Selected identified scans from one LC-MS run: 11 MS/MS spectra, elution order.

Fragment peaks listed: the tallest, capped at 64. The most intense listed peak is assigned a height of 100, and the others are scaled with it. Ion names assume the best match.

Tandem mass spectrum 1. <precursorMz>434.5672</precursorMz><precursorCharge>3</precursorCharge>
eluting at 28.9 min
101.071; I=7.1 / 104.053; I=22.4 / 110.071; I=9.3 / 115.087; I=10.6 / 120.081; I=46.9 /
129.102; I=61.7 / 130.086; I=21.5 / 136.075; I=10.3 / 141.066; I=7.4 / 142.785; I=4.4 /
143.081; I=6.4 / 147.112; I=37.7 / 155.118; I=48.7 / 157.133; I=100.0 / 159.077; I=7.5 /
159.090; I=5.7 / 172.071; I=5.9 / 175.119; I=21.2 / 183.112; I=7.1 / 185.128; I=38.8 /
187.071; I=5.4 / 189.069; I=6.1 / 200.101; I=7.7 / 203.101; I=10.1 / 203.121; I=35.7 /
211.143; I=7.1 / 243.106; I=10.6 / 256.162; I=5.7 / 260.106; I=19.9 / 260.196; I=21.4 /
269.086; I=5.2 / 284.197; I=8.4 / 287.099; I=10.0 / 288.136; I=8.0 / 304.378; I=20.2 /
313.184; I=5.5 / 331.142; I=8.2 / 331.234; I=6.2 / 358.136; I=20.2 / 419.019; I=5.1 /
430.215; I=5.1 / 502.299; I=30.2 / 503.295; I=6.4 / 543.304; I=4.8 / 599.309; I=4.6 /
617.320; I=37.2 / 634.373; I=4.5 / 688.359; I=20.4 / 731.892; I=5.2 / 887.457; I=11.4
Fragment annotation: 157.133 a(2) | 129.102 y(1)-H2O | 185.128 b(2) | 147.112 y(1) | 617.320 y(6) | 502.299 y(5) | 104.053 imm(M) | 130.086 y(1)-NH3 | 260.196 y(2) | 688.359 y(7) | 358.136 internal ADGN | 260.106 internal MGA | 887.457 y(10) | 115.087 internal AA-CO | 243.106 internal GNA | 287.099 internal DGN | 284.197 b(3) | 331.142 internal MGAA | 288.136 internal VMG | 159.077 internal AD-CO | 143.081 internal AA | 331.234 y(3) | 189.069 internal MG | 172.071 internal GN | 187.071 internal AD | 599.309 y(6)-H2O
Peptide: AIVMGAAADGNALK (confidence 99%)
PTMs: none
Precursor mass error: -0.9 ppm
Share of listed intensity explained: 65%
Bond coverage: 9 of 13
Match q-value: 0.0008
Protein: Peridinin-chlorophyll a-binding protein (PCP, A0A2U8YM09)

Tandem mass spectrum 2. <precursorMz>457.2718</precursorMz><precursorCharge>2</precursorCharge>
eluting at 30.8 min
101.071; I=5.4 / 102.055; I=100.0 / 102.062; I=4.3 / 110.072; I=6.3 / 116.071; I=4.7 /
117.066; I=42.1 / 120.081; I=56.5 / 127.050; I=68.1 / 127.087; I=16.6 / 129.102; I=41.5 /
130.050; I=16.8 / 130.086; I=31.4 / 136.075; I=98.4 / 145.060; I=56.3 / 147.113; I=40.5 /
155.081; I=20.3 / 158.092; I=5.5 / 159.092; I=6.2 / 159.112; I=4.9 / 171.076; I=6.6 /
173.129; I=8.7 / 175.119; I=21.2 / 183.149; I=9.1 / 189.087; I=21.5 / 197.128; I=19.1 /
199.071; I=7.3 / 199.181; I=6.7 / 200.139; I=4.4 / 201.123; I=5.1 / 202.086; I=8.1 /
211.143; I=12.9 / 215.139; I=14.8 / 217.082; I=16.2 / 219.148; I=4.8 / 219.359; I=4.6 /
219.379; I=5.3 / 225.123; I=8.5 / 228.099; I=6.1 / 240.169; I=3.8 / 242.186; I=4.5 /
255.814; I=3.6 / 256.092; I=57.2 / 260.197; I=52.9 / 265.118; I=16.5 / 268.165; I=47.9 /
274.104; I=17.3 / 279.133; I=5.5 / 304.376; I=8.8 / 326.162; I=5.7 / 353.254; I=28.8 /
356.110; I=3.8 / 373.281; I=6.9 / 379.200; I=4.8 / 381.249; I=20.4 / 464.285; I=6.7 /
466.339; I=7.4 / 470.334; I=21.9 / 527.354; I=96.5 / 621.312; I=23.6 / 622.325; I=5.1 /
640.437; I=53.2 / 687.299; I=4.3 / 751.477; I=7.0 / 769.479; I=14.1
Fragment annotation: 102.055 imm(E) | 527.354 y(5) | 127.050 b(2)-H2O | 256.092 b(3)-H2O | 145.060 b(2) | 640.437 y(6) | 260.197 y(2) | 268.165 internal LGP | 117.066 a(2) | 129.102 y(1)-H2O | 147.113 y(1) | 130.086 y(1)-NH3 | 470.334 y(4) | 189.087 internal SE-CO | 381.249 internal LGPL | 155.081 internal GP | 274.104 b(3) | 127.087 internal GP-CO | 217.082 internal SE | 769.479 y(7) | 211.143 internal PL | 183.149 internal PL-CO | 199.071 internal SE-H2O | 751.477 y(7)-H2O | 373.281 y(3) | 242.186 y(2)-H2O
Peptide: GSELGPLLK (confidence 99%)
PTMs: none
Precursor mass error: +1.1 ppm
Share of listed intensity explained: 66%
Bond coverage: 7 of 8
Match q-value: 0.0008
Protein: Dienelactone hydrolase domain-containing protein (PCOR1329_LOCUS12258, A0ABN9QKR5)

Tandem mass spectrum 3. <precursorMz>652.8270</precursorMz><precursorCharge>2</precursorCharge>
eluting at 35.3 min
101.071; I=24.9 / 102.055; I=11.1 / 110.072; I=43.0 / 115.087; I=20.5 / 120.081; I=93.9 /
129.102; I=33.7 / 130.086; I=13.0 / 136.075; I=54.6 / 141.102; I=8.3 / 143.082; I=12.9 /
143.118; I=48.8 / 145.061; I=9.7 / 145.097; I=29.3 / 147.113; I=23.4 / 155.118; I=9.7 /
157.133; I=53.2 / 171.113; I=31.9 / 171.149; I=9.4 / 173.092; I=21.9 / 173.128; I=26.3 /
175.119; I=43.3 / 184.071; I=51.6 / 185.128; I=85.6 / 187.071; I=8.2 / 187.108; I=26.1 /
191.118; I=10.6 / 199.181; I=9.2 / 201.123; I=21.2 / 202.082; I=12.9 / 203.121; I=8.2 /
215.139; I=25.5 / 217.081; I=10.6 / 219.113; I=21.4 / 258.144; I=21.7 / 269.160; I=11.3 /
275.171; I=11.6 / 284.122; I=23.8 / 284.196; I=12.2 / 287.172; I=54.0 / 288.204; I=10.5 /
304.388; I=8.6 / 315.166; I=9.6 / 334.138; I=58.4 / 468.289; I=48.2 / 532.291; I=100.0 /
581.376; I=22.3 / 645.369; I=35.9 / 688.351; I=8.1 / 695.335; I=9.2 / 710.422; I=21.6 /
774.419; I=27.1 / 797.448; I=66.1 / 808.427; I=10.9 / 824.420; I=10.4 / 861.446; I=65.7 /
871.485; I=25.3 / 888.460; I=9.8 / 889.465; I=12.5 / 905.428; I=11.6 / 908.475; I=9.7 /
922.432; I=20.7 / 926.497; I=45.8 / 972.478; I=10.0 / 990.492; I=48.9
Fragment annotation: 532.291 y(4) | 797.448 y(7)-CH4SO | 861.446 y(7) | 287.172 a(4) | 184.071 b(3)-H2O | 990.492 y(8) | 468.289 y(4)-CH4SO | 926.497 y(8)-CH4SO | 175.119 y(1) | 645.369 y(5) | 774.419 y(6) | 581.376 y(5)-CH4SO | 258.144 internal SGL | 710.422 y(6)-CH4SO | 202.082 b(3) | 102.055 imm(E) | 288.204 y(2) | 972.478 y(8)-H2O | 145.061 b(2) | 315.166 b(4)
Peptide: GSGLESELPM(+15.99)LR (confidence 99%)
PTMs: oxidation on M10
Precursor mass error: -3.6 ppm
Share of listed intensity explained: 41%
Bond coverage: 9 of 11
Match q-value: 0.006

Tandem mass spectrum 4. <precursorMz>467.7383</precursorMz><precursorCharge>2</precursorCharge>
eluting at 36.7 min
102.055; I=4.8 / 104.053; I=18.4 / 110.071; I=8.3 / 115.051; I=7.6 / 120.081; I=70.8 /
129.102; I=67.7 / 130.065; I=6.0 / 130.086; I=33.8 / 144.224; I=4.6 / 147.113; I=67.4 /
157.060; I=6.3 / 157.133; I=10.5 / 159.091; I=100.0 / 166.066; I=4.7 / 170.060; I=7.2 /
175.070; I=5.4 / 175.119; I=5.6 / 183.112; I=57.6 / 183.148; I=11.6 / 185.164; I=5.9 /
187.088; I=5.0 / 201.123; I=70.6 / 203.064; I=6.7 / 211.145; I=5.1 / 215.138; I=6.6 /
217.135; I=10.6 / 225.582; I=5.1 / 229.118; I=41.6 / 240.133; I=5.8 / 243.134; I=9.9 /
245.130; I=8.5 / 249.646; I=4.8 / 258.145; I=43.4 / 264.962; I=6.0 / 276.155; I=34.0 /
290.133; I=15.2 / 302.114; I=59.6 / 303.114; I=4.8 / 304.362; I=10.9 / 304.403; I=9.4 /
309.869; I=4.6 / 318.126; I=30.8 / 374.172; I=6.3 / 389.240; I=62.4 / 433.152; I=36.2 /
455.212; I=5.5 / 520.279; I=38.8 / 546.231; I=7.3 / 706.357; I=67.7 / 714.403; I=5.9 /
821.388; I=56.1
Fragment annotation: 159.091 imm(W) | 201.123 a(2) | 129.102 y(1)-H2O | 706.357 y(5) | 147.113 y(1) | 389.240 y(3) | 302.114 internal DW | 821.388 y(6) | 258.145 y(2)-H2O | 229.118 b(2) | 520.279 y(4) | 433.152 internal DWM | 276.155 y(2) | 130.086 y(1)-NH3 | 318.126 internal WM | 104.053 imm(M) | 290.133 internal WM-CO | 217.135 internal ML-CO | 243.134 internal LE | 245.130 internal ML | 546.231 b(4) | 215.138 internal LE-CO | 374.172 internal MLE | 102.055 imm(E)
Peptide: LDWMLEK (confidence 99%)
PTMs: none
Precursor mass error: -1.0 ppm
Share of listed intensity explained: 75%
Bond coverage: 6 of 6
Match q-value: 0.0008

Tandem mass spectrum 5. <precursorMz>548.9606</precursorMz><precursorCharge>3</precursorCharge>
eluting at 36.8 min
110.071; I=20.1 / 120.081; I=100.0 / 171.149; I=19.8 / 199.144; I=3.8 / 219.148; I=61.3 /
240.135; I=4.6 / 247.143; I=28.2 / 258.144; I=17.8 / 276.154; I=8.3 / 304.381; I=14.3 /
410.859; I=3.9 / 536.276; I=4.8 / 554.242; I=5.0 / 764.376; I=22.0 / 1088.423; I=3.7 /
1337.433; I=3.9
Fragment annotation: 120.081 imm(F) | 219.148 a(2) | 247.143 b(2) | 764.376 y(6) | 110.071 imm(H) | 171.149 internal VV-CO | 258.144 y(2)-H2O | 276.154 y(2) | 554.242 y(4) | 536.276 y(9)(2+) | 199.144 internal VV
Peptide: VFVVEGLHPIYDEK (confidence 90%)
PTMs: none
Precursor mass error: +2.5 ppm
Share of listed intensity explained: 91%
Bond coverage: 5 of 13
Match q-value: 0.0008

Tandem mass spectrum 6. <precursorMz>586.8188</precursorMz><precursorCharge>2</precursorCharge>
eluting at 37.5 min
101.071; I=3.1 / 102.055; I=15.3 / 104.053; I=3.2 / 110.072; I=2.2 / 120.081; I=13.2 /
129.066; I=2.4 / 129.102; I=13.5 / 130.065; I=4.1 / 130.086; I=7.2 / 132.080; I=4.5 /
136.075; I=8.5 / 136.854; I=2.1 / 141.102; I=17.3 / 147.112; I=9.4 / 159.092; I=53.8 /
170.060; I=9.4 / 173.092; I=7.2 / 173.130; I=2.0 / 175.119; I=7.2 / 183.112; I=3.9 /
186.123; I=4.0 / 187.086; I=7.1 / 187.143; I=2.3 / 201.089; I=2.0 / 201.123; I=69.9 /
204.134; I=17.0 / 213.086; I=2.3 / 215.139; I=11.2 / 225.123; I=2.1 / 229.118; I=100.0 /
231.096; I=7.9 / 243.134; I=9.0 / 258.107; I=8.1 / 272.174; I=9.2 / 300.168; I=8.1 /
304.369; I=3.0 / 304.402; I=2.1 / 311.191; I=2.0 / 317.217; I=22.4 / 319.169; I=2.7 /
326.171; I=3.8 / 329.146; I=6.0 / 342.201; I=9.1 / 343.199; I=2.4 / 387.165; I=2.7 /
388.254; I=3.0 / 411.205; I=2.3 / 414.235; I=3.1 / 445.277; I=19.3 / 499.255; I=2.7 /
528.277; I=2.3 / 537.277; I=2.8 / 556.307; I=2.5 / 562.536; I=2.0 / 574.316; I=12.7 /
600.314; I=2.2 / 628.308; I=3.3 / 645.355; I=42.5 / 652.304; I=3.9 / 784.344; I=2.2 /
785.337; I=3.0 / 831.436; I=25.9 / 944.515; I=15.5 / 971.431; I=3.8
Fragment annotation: 229.118 b(2) | 201.123 a(2) | 159.092 imm(W) | 645.355 y(7) | 831.436 y(8) | 317.217 y(3) | 445.277 y(5) | 204.134 y(2) | 944.515 y(9) | 102.055 imm(E) | 129.102 y(1)-H2O | 574.316 y(6) | 215.139 internal EL-CO | 147.112 y(1) | 272.174 internal LW-CO | 342.201 b(3) | 243.134 internal EL | 258.107 internal AEG | 300.168 internal LW | 130.086 y(1)-NH3 | 329.146 internal AEGA | 186.123 y(2)-H2O | 101.071 internal GA-CO | 388.254 y(4) | 537.277 y(10)(2+) | 387.165 internal WAE | 556.307 y(6)-H2O | 129.066 internal GA | 528.277 b(4) | 225.123 internal EL-H2O
Peptide: VELWAEGALGK (confidence 99%)
PTMs: none
Precursor mass error: -0.6 ppm
Share of listed intensity explained: 77%
Bond coverage: 10 of 10
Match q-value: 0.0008
Protein: NADH:ubiquinone oxidoreductase intermediate-associated protein 30 domain-containing protein (PCOR1329_LOCUS3479, A0ABN9PNT2)

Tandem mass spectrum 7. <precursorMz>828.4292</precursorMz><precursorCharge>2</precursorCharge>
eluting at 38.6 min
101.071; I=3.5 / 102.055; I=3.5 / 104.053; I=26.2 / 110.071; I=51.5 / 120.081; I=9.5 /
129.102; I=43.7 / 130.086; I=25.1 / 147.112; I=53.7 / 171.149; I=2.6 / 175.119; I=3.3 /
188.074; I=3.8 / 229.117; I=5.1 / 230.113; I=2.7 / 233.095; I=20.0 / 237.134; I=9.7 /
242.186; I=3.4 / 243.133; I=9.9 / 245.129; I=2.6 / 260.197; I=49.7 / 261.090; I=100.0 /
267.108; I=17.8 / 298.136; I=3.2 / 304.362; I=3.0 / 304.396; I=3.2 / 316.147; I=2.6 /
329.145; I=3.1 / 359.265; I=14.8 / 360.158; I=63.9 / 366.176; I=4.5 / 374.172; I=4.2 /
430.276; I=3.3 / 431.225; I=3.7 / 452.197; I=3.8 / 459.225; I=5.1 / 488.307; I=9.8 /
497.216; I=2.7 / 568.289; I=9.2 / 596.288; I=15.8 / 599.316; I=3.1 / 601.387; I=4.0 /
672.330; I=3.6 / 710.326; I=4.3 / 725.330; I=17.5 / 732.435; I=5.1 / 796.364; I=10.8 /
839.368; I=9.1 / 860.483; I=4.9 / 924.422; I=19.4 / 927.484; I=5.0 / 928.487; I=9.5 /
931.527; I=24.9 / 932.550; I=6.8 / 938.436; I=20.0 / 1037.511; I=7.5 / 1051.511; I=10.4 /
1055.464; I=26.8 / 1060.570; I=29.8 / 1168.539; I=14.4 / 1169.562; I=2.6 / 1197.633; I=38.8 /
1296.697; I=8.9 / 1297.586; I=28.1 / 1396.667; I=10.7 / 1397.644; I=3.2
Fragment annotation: 261.090 b(2) | 360.158 b(3) | 147.112 y(1) | 110.071 imm(H) | 260.197 y(2) | 129.102 y(1)-H2O | 1197.633 y(10) | 1060.570 y(9) | 1297.586 b(11) | 1055.464 b(9) | 104.053 imm(M) | 130.086 y(1)-NH3 | 931.527 y(8) | 233.095 a(2) | 924.422 b(8) | 267.108 internal HE | 725.330 b(6) | 596.288 b(5) | 359.265 y(3) | 1168.539 b(10) | 796.364 b(7) | 1396.667 b(12) | 243.133 internal LE | 488.307 y(4) | 237.134 internal VH | 568.289 a(5) | 1296.697 y(11) | 459.225 b(4) | 732.435 y(6) | 229.117 internal EV | 860.483 y(7) | 366.176 internal VHE | 374.172 internal MLE | 601.387 y(5) | 101.071 imm(Q) | 102.055 imm(E) | 242.186 y(2)-H2O | 599.316 y(10)(2+) | 329.145 internal EAQ | 245.129 internal ML
Peptide: MEVVHEAQMLEVLK (confidence 99%)
PTMs: none
Precursor mass error: +1.0 ppm
Share of listed intensity explained: 86%
Bond coverage: 12 of 13
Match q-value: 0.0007
Protein: Phosphoglycerate dehydrogenase (PCOR1329_LOCUS42855, A0ABN9TVY6)

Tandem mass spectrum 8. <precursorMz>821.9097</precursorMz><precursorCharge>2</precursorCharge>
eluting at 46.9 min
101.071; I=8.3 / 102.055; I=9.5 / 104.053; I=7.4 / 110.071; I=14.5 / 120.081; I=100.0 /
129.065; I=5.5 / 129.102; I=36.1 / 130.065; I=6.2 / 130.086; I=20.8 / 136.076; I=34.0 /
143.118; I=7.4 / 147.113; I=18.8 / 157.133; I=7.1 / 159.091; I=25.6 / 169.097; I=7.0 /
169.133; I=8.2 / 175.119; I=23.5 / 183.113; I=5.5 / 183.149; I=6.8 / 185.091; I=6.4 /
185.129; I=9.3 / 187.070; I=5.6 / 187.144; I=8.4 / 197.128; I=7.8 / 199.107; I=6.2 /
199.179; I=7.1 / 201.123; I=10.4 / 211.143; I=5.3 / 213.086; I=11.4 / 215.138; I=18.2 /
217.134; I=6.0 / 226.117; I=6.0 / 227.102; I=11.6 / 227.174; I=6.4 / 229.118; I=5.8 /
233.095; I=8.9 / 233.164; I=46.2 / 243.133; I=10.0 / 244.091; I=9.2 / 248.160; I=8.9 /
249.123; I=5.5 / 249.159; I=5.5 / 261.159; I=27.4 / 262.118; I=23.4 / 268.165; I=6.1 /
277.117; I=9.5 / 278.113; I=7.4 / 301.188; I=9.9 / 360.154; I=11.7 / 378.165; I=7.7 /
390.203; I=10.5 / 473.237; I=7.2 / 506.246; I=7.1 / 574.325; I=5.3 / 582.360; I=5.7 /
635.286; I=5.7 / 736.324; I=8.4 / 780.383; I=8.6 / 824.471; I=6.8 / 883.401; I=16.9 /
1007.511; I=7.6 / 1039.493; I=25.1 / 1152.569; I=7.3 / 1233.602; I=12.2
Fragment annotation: 120.081 imm(F) | 233.164 a(2) | 129.102 y(1)-H2O | 261.159 b(2) | 1039.493 y(9) | 130.086 y(1)-NH3 | 147.113 y(1) | 883.401 y(7) | 360.154 internal FET-H2O | 390.203 b(3) | 102.055 imm(E) | 248.160 y(2) | 378.165 internal FET | 1152.569 y(10) | 473.237 b(4)-H2O | 506.246 y(4) | 635.286 y(5)
Peptide: LFETLGVFTEEETK (confidence 90%)
PTMs: none
Precursor mass error: -5.4 ppm
Share of listed intensity explained: 45%
Bond coverage: 9 of 13
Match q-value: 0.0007

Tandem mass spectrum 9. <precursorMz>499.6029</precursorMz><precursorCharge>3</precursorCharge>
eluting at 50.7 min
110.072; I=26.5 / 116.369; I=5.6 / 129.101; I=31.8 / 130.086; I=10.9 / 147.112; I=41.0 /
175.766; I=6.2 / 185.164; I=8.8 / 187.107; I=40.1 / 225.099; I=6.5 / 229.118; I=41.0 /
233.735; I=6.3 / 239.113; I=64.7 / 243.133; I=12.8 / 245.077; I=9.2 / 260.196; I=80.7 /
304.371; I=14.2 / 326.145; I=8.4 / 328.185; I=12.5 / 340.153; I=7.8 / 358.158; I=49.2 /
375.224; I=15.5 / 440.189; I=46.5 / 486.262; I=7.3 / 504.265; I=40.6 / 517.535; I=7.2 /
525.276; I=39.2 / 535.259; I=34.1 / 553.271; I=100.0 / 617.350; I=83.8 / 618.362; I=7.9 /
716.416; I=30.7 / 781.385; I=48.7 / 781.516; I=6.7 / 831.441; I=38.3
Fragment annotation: 553.271 b(6) | 617.350 y(5) | 260.196 y(2) | 239.113 b(2) | 358.158 internal LED | 781.385 b(8) | 440.189 b(5) | 229.118 internal LD | 147.112 y(1) | 504.265 y(4) | 525.276 a(6) | 831.441 y(7) | 535.259 b(6)-H2O | 129.101 y(1)-H2O | 716.416 y(6) | 110.072 imm(H) | 375.224 y(3) | 243.133 internal LE | 328.185 internal LDV | 130.086 y(1)-NH3 | 245.077 internal ED | 326.145 b(3) | 225.099 internal HS
Peptide: THSGGILDVLEDLK (confidence 99%)
PTMs: none
Precursor mass error: -0.9 ppm
Share of listed intensity explained: 88%
Bond coverage: 11 of 13
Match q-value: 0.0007
Protein: Uncharacterized protein (PCOR1329_LOCUS45258, A0ABN9U506)

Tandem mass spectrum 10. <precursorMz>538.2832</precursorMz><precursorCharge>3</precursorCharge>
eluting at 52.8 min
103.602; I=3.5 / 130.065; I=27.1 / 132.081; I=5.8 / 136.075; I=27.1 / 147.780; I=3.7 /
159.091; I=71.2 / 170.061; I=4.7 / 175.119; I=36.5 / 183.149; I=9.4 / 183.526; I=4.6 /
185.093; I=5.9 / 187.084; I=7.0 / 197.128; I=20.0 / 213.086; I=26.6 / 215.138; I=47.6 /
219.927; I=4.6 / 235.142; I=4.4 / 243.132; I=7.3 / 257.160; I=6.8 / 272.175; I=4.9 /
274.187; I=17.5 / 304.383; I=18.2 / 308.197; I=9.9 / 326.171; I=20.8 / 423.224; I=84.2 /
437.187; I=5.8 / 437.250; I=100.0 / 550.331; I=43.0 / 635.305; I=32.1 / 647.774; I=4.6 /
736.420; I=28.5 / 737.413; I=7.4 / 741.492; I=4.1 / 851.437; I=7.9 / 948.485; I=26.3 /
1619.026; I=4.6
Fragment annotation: 437.250 y(3) | 423.224 internal PPLD | 159.091 imm(W) | 215.138 a(2) | 550.331 b(5) | 175.119 y(1) | 635.305 internal PPLDPD | 736.420 y(5) | 136.075 imm(Y) | 213.086 internal DP | 948.485 y(7) | 326.171 internal PLD | 274.187 y(2) | 308.197 internal LPP | 851.437 y(6) | 243.132 b(2) | 257.160 y(2)-NH3 | 185.093 internal DP-CO
Peptide: ELPPLDPDWLYVR (confidence 99%)
PTMs: none
Precursor mass error: -1.2 ppm
Share of listed intensity explained: 81%
Bond coverage: 8 of 12
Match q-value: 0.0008

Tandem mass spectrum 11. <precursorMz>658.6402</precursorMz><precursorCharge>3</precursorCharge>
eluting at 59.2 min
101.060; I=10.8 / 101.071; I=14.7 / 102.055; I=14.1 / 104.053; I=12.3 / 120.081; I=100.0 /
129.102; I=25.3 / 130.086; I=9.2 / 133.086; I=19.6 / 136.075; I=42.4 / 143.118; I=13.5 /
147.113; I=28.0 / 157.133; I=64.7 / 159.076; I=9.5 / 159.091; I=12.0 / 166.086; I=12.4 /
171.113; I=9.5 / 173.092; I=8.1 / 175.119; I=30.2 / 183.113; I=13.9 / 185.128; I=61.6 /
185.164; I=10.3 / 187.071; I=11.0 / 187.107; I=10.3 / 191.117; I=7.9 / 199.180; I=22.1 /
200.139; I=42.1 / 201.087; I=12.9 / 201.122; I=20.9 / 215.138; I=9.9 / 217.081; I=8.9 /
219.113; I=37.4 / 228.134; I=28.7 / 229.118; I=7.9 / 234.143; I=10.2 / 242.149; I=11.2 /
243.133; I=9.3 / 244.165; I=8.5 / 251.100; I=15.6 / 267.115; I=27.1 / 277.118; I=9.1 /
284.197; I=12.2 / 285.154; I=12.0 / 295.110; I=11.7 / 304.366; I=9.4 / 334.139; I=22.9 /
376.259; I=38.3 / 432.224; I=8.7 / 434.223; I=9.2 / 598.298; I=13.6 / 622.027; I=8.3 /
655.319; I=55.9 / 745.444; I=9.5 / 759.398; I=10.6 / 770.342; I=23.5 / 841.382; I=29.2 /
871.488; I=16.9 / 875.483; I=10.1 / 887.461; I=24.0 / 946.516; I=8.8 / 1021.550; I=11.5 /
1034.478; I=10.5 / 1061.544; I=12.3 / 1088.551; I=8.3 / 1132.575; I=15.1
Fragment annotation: 120.081 imm(F) | 655.319 y(5) | 136.075 imm(Y) | 200.139 a(2) | 175.119 y(1) | 841.382 y(7) | 228.134 b(2) | 770.342 y(6) | 101.071 imm(Q) | 598.298 y(4) | 104.053 imm(M) | 285.154 b(3) | 432.224 b(4)
Peptide: NIGFMLQDDVADGPYYR (confidence 99%)
PTMs: none
Precursor mass error: -0.1 ppm
Share of listed intensity explained: 34%
Bond coverage: 8 of 16
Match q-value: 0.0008

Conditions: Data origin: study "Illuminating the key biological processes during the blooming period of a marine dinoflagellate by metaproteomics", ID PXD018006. Species sampled: Prorocentrum donghaiense. Conditions of this sample: material: cells (field phytoplankton); setting: coastal sea, dinoflagellate bloom area; extract: tryptic peptides, high-pH reversed-phase fraction. Protease for the digest: trypsin. Instrument used: Q Exactive HF. Fragmentation used: HCD.